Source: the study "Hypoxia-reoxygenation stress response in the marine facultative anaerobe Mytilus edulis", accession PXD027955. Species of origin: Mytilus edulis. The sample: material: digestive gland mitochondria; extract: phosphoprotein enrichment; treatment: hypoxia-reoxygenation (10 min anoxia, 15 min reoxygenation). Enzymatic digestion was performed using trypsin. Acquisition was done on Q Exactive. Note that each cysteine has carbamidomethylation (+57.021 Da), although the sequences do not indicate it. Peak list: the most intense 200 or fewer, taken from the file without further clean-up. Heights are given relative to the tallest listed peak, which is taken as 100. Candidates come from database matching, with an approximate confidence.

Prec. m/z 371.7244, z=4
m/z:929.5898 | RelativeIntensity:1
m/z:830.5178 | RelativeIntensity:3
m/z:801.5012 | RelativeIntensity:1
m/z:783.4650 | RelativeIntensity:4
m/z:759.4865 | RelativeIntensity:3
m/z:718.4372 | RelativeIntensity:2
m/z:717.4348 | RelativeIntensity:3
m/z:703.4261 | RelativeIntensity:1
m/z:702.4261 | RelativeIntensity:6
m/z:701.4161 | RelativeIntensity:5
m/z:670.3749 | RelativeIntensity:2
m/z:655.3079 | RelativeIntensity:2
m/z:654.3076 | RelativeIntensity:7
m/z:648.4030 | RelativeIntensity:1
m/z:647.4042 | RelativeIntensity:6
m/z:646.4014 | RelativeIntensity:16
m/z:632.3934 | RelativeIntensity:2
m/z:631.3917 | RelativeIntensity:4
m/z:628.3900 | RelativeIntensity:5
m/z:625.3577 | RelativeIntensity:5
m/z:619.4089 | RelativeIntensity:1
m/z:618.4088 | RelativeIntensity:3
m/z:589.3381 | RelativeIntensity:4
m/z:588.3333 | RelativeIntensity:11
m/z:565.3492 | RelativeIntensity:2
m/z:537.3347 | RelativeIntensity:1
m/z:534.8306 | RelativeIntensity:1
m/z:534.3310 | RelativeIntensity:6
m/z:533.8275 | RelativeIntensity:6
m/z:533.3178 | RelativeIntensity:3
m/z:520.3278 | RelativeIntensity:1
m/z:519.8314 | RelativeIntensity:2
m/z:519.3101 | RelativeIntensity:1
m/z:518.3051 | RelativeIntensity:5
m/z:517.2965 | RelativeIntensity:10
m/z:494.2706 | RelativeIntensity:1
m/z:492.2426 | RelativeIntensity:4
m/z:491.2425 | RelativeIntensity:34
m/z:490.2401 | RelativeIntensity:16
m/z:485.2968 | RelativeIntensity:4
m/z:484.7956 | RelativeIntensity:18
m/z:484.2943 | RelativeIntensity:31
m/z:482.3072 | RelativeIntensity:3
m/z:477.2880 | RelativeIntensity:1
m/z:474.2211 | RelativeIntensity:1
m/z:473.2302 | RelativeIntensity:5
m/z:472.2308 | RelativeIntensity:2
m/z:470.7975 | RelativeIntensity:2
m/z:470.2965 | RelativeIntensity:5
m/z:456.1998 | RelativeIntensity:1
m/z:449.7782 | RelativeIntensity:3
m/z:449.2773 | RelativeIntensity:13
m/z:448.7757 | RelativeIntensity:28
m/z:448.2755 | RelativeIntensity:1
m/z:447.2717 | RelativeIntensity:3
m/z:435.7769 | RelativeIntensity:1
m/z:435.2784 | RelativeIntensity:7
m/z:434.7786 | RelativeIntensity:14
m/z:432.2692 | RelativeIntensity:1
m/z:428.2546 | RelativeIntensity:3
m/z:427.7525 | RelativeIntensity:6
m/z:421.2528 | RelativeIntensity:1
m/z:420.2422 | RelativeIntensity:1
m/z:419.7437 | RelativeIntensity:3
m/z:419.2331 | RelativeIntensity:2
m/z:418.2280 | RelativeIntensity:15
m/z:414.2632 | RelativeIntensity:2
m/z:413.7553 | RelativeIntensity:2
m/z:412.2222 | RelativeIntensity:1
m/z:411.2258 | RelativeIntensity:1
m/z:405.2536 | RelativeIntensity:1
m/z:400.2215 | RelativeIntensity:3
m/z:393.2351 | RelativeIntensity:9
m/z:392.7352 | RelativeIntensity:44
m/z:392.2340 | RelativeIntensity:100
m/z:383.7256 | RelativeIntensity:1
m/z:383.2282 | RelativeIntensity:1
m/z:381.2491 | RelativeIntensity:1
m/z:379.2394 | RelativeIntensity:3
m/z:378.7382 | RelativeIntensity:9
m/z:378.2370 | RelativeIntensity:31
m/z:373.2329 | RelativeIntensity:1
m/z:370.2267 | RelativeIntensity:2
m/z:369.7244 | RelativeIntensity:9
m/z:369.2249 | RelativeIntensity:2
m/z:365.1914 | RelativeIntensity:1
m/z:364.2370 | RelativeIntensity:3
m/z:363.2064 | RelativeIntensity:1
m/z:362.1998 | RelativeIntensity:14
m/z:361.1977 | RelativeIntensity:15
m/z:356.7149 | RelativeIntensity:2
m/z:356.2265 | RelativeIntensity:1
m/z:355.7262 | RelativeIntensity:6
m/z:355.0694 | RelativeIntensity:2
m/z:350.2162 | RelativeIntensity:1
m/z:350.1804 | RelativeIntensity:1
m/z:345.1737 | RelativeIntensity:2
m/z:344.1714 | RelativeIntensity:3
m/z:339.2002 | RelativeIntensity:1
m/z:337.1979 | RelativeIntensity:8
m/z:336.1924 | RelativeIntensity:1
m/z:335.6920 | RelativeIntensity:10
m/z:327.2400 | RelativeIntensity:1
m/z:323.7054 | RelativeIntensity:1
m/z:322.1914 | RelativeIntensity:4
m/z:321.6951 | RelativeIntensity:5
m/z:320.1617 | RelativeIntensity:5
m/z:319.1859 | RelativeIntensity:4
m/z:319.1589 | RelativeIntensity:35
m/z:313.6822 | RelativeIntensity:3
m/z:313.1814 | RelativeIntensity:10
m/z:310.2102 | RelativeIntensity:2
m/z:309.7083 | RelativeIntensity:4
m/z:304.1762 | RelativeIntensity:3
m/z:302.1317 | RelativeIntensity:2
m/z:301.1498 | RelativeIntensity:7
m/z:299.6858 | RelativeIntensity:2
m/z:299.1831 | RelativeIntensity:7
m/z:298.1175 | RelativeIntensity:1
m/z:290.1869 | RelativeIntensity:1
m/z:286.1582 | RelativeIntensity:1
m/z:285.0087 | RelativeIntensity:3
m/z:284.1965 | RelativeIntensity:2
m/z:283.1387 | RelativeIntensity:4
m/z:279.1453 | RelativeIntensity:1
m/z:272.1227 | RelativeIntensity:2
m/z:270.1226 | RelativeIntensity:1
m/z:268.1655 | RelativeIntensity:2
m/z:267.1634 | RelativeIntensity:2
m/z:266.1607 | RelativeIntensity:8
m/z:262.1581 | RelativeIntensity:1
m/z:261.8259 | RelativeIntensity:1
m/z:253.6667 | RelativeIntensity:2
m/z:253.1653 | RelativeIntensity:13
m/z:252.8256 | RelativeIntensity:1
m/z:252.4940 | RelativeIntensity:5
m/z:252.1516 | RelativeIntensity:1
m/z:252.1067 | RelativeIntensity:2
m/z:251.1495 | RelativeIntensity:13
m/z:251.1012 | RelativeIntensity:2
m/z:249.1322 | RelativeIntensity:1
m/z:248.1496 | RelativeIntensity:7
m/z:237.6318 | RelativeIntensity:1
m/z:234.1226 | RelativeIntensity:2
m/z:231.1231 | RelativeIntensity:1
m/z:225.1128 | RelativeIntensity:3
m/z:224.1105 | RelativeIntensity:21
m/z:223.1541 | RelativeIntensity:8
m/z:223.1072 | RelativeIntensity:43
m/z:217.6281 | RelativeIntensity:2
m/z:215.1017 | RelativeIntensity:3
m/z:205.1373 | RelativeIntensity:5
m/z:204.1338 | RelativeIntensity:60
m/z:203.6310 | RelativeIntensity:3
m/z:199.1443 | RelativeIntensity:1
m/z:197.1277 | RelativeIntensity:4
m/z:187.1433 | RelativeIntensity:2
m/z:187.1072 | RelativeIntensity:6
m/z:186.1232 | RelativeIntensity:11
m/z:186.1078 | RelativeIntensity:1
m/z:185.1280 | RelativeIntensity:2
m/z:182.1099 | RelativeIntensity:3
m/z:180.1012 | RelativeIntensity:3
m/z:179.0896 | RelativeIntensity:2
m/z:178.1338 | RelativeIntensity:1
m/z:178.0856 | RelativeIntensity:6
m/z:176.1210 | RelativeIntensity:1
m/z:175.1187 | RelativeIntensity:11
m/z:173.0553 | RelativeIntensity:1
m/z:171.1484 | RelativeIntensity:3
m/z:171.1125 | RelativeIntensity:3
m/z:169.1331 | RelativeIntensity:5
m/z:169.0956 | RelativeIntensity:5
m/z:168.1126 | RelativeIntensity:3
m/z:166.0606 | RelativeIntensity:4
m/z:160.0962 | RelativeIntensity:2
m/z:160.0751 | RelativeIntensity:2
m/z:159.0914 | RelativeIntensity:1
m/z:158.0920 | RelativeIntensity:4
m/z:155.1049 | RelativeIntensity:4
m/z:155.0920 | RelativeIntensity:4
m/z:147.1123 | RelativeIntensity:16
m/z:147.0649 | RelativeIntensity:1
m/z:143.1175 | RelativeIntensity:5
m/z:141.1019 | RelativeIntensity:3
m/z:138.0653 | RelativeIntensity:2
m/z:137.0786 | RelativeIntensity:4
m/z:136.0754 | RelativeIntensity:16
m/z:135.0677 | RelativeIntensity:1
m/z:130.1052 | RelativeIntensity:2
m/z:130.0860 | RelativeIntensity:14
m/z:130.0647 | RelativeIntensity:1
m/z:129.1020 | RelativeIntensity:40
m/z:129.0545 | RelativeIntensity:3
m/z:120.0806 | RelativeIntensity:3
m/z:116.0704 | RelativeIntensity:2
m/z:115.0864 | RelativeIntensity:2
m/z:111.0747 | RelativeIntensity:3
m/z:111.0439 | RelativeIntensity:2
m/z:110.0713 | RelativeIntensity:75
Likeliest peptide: HKAPVIHIAVVDGK (99%)
Molecular formula: C68H114N20O17
Precursor error: +0.9 ppm
Bond coverage: 12 of 13
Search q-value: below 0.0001
Neutral mass: 1482.868 Da
Ion assignments: b7 2+ at 392.23, Imm-H at 110.07, y2 at 204.13, b7 2+ M+1 at 392.74, y1-H2O at 129.10, y3 at 319.16, b9 2+ at 484.29, b8 2+ at 448.78, b9 2+ M+1 at 484.80, b6 at 646.40, y1 at 147.11, y4 at 418.23, y1-NH3 at 130.09, b8 2+ M+1 at 449.28, internal IH at 251.15, y2-H2O at 186.12, y6 at 588.33, y5 at 517.30, b7 2+ M+2 at 393.24, b2 at 266.16, b3 at 337.20, internal IH-CO at 223.15, y3-H2O at 301.15, b2-H2O at 248.15, b10 2+ at 533.83, b10 2+ M+1 at 534.33, b6 M+1 at 647.40, y2-NH3 at 187.11, y3 M+1 at 320.16, y7 at 701.42, y2 M+1 at 205.14, b6-H2O at 628.39, internal PV-CO at 169.13, internal AV-CO at 143.12, internal AP at 169.10, b7 at 783.47, internal PVIHIA at 631.39, internal PV at 197.13, b9 2+ M+2 at 485.30, y6 M+1 at 589.34, b3-H2O at 319.19, y4-H2O at 400.22, b5 at 533.32, b8 2+ M+2 at 449.78, a6 at 618.41, Imm-H M+1 at 111.07, y8 2+ at 419.74, internal AV at 171.11, internal PVIH at 447.27, internal AP-CO at 141.10, internal VV-CO at 171.15, internal VD at 215.10, internal IA at 185.13, internal APV at 268.17, b4 2+ at 217.63, b3-H2O 2+ at 160.10, internal PVI at 310.21, b2 M+1 at 267.16, y4 M+1 at 419.23, internal IAV at 284.20, internal VDG at 272.12, internal PVIHIA M+1 at 632.39, y1-H2O M+1 at 130.11, y3-NH3 at 302.13, b7 3+ at 261.83, internal VIH at 350.22, b10 2+ M+2 at 534.83, internal APVI at 381.25, y11 3+ at 383.23, internal DG at 173.06, b6 M+2 at 648.40, a6 M+1 at 619.41, y8 2+ M+1 at 420.24, internal VV at 199.14, y8-NH3 2+ at 411.23, internal PVIH M+1 at 448.28, internal HIAV at 421.25, b7 3+ M+1 at 262.16, b6 2+ at 323.71, y6-NH3 2+ at 286.16, b2-NH3 at 249.13, internal IH M+1 at 252.15